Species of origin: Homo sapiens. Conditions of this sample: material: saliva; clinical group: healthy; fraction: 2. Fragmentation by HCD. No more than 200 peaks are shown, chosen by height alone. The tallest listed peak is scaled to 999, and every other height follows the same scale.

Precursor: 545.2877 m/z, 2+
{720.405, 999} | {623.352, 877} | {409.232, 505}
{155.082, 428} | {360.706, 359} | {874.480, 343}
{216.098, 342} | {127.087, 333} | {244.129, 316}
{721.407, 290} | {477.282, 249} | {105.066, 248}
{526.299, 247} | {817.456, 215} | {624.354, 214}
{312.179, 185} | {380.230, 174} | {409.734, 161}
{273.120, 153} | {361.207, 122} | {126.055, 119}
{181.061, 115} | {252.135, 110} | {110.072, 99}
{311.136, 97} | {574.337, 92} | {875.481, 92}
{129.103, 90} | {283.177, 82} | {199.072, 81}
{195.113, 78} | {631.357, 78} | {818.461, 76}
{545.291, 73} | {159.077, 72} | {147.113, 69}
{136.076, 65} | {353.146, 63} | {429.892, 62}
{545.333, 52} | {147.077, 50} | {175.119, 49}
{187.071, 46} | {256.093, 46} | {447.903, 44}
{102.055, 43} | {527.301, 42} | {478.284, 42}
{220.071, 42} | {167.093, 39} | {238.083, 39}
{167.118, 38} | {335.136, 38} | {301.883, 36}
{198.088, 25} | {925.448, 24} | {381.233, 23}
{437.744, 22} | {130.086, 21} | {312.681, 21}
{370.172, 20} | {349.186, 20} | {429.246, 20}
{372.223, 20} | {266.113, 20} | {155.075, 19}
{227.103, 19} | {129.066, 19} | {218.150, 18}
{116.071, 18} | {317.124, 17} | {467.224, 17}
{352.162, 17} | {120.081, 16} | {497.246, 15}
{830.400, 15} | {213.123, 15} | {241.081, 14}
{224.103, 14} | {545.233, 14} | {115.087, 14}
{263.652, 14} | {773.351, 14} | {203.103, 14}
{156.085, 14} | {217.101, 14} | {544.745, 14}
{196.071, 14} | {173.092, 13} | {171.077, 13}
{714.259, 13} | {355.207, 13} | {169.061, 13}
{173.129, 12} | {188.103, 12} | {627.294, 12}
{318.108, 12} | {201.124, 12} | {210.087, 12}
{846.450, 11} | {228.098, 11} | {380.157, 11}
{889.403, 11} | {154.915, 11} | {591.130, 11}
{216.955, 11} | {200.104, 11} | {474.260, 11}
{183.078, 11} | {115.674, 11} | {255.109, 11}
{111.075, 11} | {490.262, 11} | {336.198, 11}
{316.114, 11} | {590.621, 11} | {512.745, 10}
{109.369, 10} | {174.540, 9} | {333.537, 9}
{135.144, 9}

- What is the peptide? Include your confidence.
  SQGPPPPGKPQ 0.99

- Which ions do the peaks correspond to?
  y1	147.077
y2	244.129
y3	372.223
y4	429.246
y5	526.299
y5^2	263.652
y6	623.352
y6^2	312.179
y7	720.405
y7^2	360.706
y8	817.456
y8^2	409.232
y9	874.480
y9^2	437.744
b2	216.098
b3	273.120
b4	370.172
b5	467.224
b9	846.450
y1-H2O	129.066
y2-NH3	227.103
b2-H2O	198.088
b2-NH3	199.072
b3-H2O	255.109
b3-NH3	256.093
b4-H2O	352.162
b4-NH3	353.146
a2	188.103
prec^2	545.291
internal GP-CO	127.087
internal GP	155.082
internal PP-CO	167.118
internal PP	195.113
internal GPP	252.135
internal PGK	283.177
internal GPPP	349.186
internal PPGK	380.230
internal PPPGK	477.282
internal PPPPGK	574.337
internal GP iso1	156.085
b2 iso1	217.101
y6^2 iso1	312.681
y7^2 iso1	361.207
internal PPGK iso1	381.233
y8^2 iso1	409.734
internal PPPGK iso1	478.284
y5 iso1	527.301
y6 iso1	624.354
y7 iso1	721.407
y8 iso1	818.461
y9 iso1	875.481

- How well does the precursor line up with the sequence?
  Error in ppm: -0.6 (calculated m/z 545.2880).

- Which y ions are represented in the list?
  y1, y2, y3, y4, y5, y6, y7, y8 and y9.

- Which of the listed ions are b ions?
  b2, b3, b4, b5 and b9.